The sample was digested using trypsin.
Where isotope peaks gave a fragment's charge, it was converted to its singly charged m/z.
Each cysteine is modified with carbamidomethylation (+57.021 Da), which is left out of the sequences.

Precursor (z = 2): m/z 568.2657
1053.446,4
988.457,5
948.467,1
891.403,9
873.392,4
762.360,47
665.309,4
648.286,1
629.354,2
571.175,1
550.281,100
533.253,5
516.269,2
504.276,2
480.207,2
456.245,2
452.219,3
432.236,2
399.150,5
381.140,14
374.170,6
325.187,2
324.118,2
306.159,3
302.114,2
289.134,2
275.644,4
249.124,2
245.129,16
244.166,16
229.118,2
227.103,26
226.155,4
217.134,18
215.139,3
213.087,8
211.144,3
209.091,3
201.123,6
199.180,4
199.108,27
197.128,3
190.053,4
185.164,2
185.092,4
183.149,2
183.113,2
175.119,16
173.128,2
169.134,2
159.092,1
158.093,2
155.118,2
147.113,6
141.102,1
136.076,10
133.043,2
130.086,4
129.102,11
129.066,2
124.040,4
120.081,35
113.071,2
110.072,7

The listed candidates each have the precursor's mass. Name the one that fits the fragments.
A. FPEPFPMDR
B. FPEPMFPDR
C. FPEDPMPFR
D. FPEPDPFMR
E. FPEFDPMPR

Option D. Totals of matched b and y ions: 7 for A, 7 for B, 8 for C, 10 for D and 6 for E.

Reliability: confident, 99%
Annotated peaks:
  120.081 imm(F)
  158.093 y1-NH3
  175.119 y1
  185.092 int PD-CO
  199.108 int PE-CO
  209.091 int PE-H2O
  213.087 int PD
  217.134 a2
  227.103 int PE
  245.129 b2
  275.644 y4++
  289.134 y2-NH3
  306.159 y2
  374.170 b3
  533.253 y4-NH3
  550.281 y4
  648.286 y5-NH3
  665.309 y5
  762.360 y6
  873.392 y7-H2O
  891.403 y7
  988.457 y8